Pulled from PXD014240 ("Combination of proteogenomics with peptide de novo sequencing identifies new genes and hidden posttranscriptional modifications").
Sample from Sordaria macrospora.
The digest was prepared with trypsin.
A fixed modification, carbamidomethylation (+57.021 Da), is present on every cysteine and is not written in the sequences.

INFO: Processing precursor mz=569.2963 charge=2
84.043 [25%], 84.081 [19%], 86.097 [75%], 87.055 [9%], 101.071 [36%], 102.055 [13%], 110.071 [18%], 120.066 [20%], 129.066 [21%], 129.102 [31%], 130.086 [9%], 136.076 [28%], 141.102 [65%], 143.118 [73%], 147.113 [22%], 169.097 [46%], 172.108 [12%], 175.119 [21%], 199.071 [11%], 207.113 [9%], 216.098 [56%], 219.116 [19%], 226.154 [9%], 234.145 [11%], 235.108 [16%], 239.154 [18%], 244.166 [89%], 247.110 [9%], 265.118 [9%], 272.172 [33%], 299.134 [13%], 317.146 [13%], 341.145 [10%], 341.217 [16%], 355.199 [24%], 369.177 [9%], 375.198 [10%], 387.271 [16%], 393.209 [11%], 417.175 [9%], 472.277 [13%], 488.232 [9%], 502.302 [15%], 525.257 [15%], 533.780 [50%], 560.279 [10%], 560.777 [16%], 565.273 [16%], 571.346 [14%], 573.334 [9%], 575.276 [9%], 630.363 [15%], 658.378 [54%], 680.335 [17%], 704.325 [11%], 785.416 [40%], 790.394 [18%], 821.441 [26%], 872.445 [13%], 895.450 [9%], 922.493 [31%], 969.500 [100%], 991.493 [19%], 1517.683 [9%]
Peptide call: TNTYSVVEPK (confidence 90%)
Chemical formula: C50H80N12O18 | Monoisotopic mass: 1136.5714 Da | Bonds covered: 7 of 9 | Protein: Peptidase A1 domain-containing protein (SMACR_06250, A0A8S8ZG82) | Location: 122-131 | Protein's organism: Sordaria macrospora | Measured neutral mass: 1136.578 Da
Fragment assignments: y1 at 147.11 | y2 at 244.17 | y4 at 472.28 | y5 at 571.35 | y6 at 658.38 | y7 at 821.44 | y8 at 922.49 | b2 at 216.10 | b3 at 317.15 | y1-H2O at 129.10 | y1-NH3 at 130.09 | y2-H2O at 226.15 | y3-H2O at 355.20 | b2-NH3 at 199.07 | b3-H2O at 299.13 | precursor-NH3(2+) at 560.78 | imm K-NH3 at 84.08 | imm N at 87.06 | imm E at 102.06 | imm Y at 136.08